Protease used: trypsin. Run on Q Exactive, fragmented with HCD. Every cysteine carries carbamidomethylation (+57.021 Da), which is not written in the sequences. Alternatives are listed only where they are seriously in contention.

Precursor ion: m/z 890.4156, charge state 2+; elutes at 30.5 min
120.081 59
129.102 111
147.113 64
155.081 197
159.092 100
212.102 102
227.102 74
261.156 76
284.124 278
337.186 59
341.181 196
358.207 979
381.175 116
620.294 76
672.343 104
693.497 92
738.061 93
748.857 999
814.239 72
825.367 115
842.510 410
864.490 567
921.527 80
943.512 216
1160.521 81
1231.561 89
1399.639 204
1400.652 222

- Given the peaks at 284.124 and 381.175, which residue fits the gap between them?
  A residue mass of 97.053, that of proline (P), matches the observed gap of 97.051.

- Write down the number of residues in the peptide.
  Its length is 19 residues.

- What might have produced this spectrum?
    PGEPPAASSAAGDAGWPNK - 99%

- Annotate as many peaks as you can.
  129.102	y1-H2O
147.113	y1
155.081	b2
159.092	imm. W
212.102	internal-PN
227.102	internal-EP
261.156	y2
284.124	b3
337.186	internal-PPAA
341.181	y3-NH3
358.207	y3
381.175	b4
620.294	b7
672.343	y6
748.857	y16++
1160.521	y12
1231.561	y13
1399.639	y15
1400.652	y15 M+1

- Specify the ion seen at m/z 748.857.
  m/z 748.857: y16++, the last 16 residues (PPAASSAAGDAGWPNK), charge 2+.

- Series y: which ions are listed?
  y1, y2, y3, y6, y12, y13, y15 and y16.